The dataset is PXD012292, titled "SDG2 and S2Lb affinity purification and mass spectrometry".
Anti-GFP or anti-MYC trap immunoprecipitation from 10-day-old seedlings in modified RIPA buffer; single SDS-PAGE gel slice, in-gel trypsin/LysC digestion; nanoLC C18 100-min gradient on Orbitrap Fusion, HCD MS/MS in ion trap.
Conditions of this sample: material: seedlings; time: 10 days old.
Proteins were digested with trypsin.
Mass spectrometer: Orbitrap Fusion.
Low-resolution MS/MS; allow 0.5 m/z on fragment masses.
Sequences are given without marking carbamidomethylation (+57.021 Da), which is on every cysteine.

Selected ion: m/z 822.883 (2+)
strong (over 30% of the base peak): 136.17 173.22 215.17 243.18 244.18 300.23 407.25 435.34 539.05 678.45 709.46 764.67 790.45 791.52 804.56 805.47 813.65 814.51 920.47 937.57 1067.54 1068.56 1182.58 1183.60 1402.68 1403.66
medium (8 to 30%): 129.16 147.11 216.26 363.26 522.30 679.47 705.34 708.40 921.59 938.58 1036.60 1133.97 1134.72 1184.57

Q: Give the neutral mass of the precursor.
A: 1643.751 Da, the result of (m/z minus 1.00728) times 2.

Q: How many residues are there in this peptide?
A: A total of 14 residues.

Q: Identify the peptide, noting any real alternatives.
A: IEGYDFNQGVDYPK [0.99]

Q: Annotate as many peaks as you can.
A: 147.11 y1, 407.25 y3, 522.30 y4, 678.45 y6, 920.47 y8, 1067.54 y9, 1182.58 y10, 1402.68 y12, 243.18 b2, 300.23 b3, 129.16 y1-H2O, 215.17 a2, 813.65 prec-H2O++, 136.17 immonium Y, 679.47 y6 iso1, 921.59 y8 iso1, 1068.56 y9 iso1, 1403.66 y12 iso1

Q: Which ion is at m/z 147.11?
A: The peak at m/z 147.11 is the ion y1, which here means the last residue (K), charge 1+.